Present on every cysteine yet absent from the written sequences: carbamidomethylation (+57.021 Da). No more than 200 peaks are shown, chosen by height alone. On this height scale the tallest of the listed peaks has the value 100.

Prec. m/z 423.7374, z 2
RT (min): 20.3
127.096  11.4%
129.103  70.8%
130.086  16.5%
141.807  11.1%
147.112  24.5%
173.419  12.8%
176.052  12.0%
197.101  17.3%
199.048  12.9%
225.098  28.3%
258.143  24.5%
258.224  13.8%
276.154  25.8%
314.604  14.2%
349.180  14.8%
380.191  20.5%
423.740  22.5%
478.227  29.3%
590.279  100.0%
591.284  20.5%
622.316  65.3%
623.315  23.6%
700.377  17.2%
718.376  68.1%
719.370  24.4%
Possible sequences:
1. KKGQEEK, 0.95
Formula: C35H63N11O13
Explained intensity: 53%
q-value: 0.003
Protein: PC4 and SFRS1-interacting protein (PSIP1, O75475)
Location: 219-225
Stretches of unproven order: G3-E5
Assigned peaks:
590.279: y5
129.103: y1-H2O
718.376: y6
276.154: y2
147.112: y1
258.143: y2-H2O
423.740: precursor++
591.284: y5 isotope
130.086: y1-NH3

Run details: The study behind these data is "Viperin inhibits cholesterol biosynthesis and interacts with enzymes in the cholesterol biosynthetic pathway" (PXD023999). Species: Homo sapiens. The sample: strain: HEK293T; material: cells; genotype: 3x-FLAG empty vector; treatment: anti-FLAG pull-down; extract: anti-FLAG immunoprecipitation. The proteins had been digested by trypsin. Mass spectrometer Orbitrap Fusion, fragmentation HCD.